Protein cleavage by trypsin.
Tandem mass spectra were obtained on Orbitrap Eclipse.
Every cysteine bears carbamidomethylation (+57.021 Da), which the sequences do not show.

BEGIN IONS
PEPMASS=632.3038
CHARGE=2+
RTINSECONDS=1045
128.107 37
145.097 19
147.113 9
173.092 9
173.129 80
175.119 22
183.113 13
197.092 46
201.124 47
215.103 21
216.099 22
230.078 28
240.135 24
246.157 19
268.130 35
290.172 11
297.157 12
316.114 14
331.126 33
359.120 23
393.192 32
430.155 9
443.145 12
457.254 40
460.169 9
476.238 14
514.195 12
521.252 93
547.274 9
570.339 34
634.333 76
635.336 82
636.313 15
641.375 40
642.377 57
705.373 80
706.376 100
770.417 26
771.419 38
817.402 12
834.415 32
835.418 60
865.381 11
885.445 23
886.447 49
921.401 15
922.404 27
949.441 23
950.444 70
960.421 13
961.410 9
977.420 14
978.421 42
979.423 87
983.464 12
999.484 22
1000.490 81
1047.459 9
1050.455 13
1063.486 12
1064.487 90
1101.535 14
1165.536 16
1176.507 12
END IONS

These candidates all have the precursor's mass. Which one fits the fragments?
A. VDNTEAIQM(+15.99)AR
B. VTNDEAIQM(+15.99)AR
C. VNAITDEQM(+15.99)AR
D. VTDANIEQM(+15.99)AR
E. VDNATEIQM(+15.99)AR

(B)
Number of matched b and y ions: 8 for A, 10 for B, 4 for C, 6 for D and 6 for E.

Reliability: 0.99
Identified fragments:
mz,ion
173.13,a2
175.12,y1
183.11,b2-H2O
201.12,b2
246.16,y2
297.16,b3-H2O
316.11,internal DEA
331.13,internal TND
359.12,internal NDE
393.19,y3
430.16,internal NDEA
457.25,y4-CH4SO
460.17,internal TNDE
521.25,y4
570.34,y5-CH4SO
634.33,y5
641.38,y6-CH4SO
705.37,y6
770.42,y7-CH4SO
834.42,y7
885.45,y8-CH4SO
949.44,y8
999.48,y9-CH4SO
1063.49,y9